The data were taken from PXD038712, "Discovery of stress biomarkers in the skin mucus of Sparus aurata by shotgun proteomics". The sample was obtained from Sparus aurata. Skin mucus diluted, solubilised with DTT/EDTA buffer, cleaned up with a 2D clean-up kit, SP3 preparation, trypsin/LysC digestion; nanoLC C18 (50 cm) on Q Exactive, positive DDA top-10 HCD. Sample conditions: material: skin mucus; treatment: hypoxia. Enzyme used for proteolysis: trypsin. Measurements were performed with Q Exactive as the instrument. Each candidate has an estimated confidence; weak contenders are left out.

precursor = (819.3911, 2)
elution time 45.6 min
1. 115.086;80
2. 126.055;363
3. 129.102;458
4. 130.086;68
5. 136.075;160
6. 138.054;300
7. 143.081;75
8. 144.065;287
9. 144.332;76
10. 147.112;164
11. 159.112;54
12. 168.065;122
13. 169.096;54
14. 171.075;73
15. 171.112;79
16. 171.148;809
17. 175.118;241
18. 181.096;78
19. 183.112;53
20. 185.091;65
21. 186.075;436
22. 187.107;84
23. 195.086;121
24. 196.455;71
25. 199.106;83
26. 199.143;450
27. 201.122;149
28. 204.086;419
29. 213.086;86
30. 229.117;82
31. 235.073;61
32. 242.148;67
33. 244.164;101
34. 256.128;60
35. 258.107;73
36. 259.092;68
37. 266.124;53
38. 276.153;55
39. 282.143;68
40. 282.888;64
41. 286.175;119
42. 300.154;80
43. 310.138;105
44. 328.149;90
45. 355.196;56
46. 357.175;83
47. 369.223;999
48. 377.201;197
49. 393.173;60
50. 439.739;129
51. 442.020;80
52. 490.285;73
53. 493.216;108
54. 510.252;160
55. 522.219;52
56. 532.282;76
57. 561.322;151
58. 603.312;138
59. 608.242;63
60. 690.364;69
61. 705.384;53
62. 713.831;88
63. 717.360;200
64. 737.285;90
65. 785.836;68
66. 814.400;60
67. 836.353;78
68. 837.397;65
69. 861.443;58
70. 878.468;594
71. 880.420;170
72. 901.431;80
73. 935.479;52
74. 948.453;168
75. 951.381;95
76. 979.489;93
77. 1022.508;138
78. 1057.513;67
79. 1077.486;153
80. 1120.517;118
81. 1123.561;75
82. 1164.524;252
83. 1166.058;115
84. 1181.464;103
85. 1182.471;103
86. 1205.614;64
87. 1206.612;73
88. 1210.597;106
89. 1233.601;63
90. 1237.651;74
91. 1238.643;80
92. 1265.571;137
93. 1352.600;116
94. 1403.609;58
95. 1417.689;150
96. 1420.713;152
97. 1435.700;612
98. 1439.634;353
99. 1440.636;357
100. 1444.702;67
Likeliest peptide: VVSSTSEEEEALTEK
Certainty: 99%
Close rivals: n/a
Chemical formula: C67H112N16O31
Theoretical neutral mass: 1636.7679 Da
Mass error: -0.2 ppm
Cleavages seen: 12 of 14
From protein: Oxidation resistance protein 1 (OXR1, A0A671VIS8)
Precursor neutral mass: 1636.768 Da
Assigned peaks:
129.102,y1-H2O
130.086,y1-NH3
147.112,y1
171.148,a2
199.143,b2
276.153,y2
286.175,b3
355.196,b4-H2O
377.201,y3
490.285,y4
561.322,y5
690.364,y6
948.453,y8
1077.486,y9
1164.524,y10
1265.571,y11
1352.600,y12
1439.634,y13
1440.636,y13+i